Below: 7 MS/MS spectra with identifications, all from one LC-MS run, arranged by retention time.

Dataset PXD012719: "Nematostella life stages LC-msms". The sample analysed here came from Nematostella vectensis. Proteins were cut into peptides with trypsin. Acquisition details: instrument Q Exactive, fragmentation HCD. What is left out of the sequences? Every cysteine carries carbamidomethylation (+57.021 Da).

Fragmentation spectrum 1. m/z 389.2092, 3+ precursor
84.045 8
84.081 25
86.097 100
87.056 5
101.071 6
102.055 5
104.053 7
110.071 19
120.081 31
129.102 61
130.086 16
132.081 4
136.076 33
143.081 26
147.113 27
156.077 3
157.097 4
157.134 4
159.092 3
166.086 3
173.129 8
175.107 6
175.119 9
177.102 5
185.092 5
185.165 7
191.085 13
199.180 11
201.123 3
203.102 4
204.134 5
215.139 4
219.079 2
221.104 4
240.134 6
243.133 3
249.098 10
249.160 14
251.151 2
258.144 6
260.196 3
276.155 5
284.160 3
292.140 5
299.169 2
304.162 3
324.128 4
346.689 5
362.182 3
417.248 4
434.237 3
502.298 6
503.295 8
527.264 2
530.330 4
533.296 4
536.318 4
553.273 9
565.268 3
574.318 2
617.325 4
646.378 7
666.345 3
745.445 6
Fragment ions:
ion	m/z
y1	147.113
y2	276.155
y4	533.296
y5	646.378
y6	745.445
b2	219.079
y1-H2O	129.102
y1-NH3	130.086
y2-H2O	258.144
a2	191.085
imm E-H2O	84.045
imm K-NH3	84.081
imm L/I	86.097
imm E	102.055
imm M	104.053
Peptide matches:
* SMTTVLEKEK, probability 99%
Formula: C49H88N12O18S
Intensity explained: 47%
Observed mass: 1164.606 Da

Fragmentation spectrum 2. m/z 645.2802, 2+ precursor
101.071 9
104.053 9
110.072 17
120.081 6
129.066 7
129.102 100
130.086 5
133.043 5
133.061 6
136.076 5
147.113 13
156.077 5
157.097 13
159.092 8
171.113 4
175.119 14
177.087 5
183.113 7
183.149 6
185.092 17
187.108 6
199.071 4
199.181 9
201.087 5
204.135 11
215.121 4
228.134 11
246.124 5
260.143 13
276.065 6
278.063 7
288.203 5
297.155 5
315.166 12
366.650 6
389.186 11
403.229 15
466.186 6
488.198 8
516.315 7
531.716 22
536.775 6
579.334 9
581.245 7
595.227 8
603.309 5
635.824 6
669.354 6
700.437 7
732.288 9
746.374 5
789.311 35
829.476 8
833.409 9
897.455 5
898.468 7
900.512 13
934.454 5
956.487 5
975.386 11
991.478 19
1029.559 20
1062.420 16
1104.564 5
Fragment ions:
ion	m/z
y1	175.119
y3	466.186
y4	595.227
y5	732.288
y5^2	366.650
y6	789.311
y7	975.386
y7^2	488.198
y8	1062.420
y8^2	531.716
y9^2	581.245
b2	129.066
b3	228.134
b4	315.166
b4-H2O	297.155
a2	101.071
imm M	104.053
imm H	110.072
imm C(cam)	133.043
imm W	159.092
Peptide matches:
* GAVSWGHEMCR, probability 99%
Formula: C53H80N18O16S2
Intensity explained: 34%
Observed mass: 1288.546 Da

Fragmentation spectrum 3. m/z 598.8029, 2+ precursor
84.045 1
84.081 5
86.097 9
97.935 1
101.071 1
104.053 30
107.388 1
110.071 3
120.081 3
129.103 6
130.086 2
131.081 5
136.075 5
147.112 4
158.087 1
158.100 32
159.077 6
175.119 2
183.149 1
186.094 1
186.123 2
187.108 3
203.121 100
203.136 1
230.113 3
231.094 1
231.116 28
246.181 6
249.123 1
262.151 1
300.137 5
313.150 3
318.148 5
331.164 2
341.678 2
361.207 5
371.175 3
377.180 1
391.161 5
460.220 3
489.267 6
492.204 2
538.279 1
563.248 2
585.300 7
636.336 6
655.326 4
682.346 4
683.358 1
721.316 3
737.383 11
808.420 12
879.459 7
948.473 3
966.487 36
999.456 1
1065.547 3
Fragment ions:
ion	m/z
y1	147.112
y2	246.181
y3	361.207
y4	489.267
y5	636.336
y6	737.383
y7	808.420
y8	879.459
y9	966.487
y10	1065.547
b2	231.116
b3	318.148
b5	460.220
y1-H2O	129.103
y1-NH3	130.086
y9-H2O	948.473
b3-H2O	300.137
b4-H2O	371.175
a2	203.121
int(SA-CO)	131.081
int(SA)	159.077
int(VS)	187.108
int(SAA)	230.113
int(TF)	249.123
int(SAAT)	331.164
int(TFQ)	377.180
int(FQD)	391.161
imm Q-NH3	84.045
imm K-NH3	84.081
imm Q	101.071
imm M	104.053
imm F	120.081
Peptide matches:
* MVSAATFQDVK, probability 99%
Formula: C52H85N13O17S
Intensity explained: 78%
Observed mass: 1195.591 Da

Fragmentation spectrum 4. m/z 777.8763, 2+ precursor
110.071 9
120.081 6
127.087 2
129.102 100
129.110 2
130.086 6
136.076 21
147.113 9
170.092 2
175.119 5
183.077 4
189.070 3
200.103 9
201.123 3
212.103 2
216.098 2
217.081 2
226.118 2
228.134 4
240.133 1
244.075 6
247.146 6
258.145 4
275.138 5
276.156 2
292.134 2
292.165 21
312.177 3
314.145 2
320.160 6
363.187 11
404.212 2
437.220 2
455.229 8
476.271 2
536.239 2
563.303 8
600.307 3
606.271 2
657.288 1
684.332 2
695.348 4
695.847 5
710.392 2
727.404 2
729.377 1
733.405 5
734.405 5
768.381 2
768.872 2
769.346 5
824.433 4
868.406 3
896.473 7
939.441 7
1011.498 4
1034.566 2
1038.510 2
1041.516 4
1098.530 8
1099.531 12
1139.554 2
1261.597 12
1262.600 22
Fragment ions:
ion	m/z
y1	147.113
y4	404.212
y6	606.271
y7	769.346
y8	868.406
y9	939.441
y10	1038.510
y11	1139.554
b2	189.070
y1-H2O	129.102
y1-NH3	130.086
y2-NH3	201.123
precursor-H2O^2	768.872
imm Y	136.076
Peptide matches:
* MGVQTVAVYSDADAK, probability 99%
Formula: C66H107N17O24S
Intensity explained: 41%
Observed mass: 1553.738 Da

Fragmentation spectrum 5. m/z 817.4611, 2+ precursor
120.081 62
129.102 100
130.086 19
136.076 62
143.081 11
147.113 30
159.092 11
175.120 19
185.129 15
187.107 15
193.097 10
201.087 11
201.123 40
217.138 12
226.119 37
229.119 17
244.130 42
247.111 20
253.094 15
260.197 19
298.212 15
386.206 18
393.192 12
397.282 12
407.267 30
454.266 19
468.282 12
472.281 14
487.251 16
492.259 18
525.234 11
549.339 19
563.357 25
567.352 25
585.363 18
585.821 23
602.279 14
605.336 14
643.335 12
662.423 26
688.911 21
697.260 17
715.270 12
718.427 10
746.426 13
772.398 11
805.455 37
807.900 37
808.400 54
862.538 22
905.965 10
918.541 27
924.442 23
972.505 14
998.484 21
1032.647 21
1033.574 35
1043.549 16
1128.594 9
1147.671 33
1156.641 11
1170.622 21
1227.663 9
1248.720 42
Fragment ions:
ion	m/z
y1	147.113
y2	260.197
y3	407.267
y5	563.357
y6	662.423
y8	862.538
y10	1032.647
y11	1147.671
y12	1248.720
y13^2	688.911
y14^2	746.426
b2	143.081
b4	386.206
b5	487.251
b6	602.279
b10	972.505
b12	1128.594
b13	1227.663
y1-H2O	129.102
y1-NH3	130.086
imm F	120.081
Peptide matches:
* AADKTDGLTVVGVFLK, probability 99%
Formula: C74H124N18O23
Intensity explained: 38%
Observed mass: 1632.908 Da

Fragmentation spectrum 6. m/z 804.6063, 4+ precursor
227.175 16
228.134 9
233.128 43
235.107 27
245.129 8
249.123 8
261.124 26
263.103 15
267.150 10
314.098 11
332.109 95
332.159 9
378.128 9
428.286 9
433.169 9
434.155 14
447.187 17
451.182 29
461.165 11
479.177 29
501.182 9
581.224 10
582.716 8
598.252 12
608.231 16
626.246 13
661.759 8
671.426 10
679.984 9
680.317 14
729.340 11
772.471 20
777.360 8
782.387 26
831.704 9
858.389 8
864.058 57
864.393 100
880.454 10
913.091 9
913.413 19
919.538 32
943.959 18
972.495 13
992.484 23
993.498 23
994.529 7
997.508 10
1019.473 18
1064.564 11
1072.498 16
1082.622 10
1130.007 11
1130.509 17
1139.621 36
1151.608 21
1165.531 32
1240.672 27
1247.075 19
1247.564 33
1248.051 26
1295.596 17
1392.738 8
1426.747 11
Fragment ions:
ion	m/z
y4	428.286
y6	671.426
y7	772.471
y8	919.538
y10	1139.621
y11	1240.672
y12	1426.747
y15^2	943.959
y16^2	992.484
y17^2	1072.498
y18^2	1130.007
y19^2	1165.531
y19^3	777.360
y20^2	1247.075
y20^3	831.704
y21^2	1295.596
y21^3	864.058
y22^3	913.091
b3	332.109
b4	479.177
b5	626.246
b3-H2O	314.098
b4-H2O	461.165
b5-H2O	608.231
a4	451.182
a5	598.252
int(PY-CO)	233.128
int(YA)	235.107
int(FP)	245.129
int(FT)	249.123
int(PY)	261.124
int(DF)	263.103
int(PYA)	332.159
int(DDF)	378.128
int(PYAD)	447.187
y21^3 M+1	864.393
y18^2 M+1	1130.509
Peptide matches:
* TDDFFPYADCPHCYWTGYFTSRPALK, probability 99%
Formula: C149H199N35O42S2
Intensity explained: 70%
Observed mass: 3214.396 Da

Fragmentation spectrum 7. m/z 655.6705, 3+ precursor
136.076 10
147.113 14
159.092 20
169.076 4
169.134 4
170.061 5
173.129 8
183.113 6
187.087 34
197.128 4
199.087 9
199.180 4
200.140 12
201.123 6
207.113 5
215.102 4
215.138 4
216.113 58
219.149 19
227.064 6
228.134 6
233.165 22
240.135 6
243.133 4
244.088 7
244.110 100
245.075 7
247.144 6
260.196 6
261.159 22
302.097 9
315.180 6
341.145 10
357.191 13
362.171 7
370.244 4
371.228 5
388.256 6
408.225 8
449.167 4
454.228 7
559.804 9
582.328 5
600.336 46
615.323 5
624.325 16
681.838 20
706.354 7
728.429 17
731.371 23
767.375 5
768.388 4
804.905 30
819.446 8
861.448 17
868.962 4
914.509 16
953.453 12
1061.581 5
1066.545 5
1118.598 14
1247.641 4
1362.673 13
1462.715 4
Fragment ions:
ion	m/z
y1	147.113
y2	260.196
y6	706.354
y7	819.446
b2	201.123
y3-H2O	371.228
y8-H2O	914.509
b2-H2O	183.113
a2	173.129
Peptide matches:
* SIFEDSSPVAIITTDELK, probability 90%
Formula: C87H141N19O32
Intensity explained: 10%
Observed mass: 1963.990 Da